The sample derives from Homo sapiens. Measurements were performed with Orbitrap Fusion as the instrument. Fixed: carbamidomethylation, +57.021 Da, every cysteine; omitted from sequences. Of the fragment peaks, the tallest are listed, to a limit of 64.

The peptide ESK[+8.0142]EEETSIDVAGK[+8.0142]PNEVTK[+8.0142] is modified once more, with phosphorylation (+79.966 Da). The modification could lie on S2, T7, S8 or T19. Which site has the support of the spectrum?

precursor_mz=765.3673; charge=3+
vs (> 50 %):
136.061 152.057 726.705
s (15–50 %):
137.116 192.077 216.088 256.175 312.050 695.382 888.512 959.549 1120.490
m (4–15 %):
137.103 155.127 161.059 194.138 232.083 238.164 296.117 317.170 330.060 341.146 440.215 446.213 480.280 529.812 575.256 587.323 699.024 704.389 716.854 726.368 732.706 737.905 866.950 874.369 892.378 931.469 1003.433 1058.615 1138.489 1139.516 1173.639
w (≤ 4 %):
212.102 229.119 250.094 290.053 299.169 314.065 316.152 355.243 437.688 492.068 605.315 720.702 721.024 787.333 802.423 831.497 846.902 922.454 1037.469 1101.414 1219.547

Position of the modification: S2. Written out: ES[+79.9663]K[+8.0142]EEETSIDVAGK[+8.0142]PNEVTK[+8.0142]. The observation of y14(2+) at 737.905, y16(2+) at 866.950 and y17(2+) at 931.469 is consistent with S2 and inconsistent with T7. Compatible with y14(2+) at 737.905, y16(2+) at 866.950 and y17(2+) at 931.469: S2. Not compatible: S8. The evidence from y6 at 695.382, y8 at 888.512 and y9 at 959.549 fits S2 and not T19.

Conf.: 98%
Fragment matches: {"y6": 695.382, "y1-H2O": 137.116, "y8": 888.512, "y9": 959.549, "y2": 256.175, "y10(2+)": 529.812, "y1": 155.127, "y9(2+)": 480.280, "y11": 1173.639, "y17(2+)": 931.469, "internal-PNEV": 440.215, "y10": 1058.615, "y16(2+)": 866.950, "precursor-H3PO4(3+)": 732.706, "internal-PNE": 341.146, "y11(2+)": 587.323, "y14(2+)": 737.905, "b10-H3PO4": 1138.489, "y2-H2O": 238.164, "y3": 355.243, "y15(2+)": 802.423, "y7": 831.497, "internal-SID": 316.152}